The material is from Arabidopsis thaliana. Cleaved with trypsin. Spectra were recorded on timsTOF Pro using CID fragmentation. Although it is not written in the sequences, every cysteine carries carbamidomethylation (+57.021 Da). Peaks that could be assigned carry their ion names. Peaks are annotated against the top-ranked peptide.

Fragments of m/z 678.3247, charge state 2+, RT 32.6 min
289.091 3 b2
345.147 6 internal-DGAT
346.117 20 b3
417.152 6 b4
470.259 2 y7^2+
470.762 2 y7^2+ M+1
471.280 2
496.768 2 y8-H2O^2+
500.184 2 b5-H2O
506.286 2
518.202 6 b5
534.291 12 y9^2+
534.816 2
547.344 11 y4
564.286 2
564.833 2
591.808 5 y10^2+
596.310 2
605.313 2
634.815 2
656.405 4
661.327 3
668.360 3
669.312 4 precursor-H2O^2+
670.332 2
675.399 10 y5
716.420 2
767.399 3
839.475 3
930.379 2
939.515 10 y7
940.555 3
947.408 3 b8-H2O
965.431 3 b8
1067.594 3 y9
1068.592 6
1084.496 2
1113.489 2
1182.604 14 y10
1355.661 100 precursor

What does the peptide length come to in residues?
Peptide length = 11 residues.

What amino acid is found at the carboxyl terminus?
Residue: lysine (K).

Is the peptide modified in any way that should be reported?
Yes, the peptide bears acetylation on the N-terminus.

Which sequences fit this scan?
[Acetyl]-MDGATYQRFPK (99%)

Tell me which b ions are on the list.
b2, b3, b4, b5 and b8.

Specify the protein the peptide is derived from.
DNA-directed RNA polymerases II, IV and V subunit 3 (NRPB3, Q39211), residues 1 to 11; number of other genes with the same peptide: 1.

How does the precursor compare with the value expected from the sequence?
Calculated m/z 678.3243 implies an error of +0.6 ppm.

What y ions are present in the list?
y4, y5, y7, y9 and y10.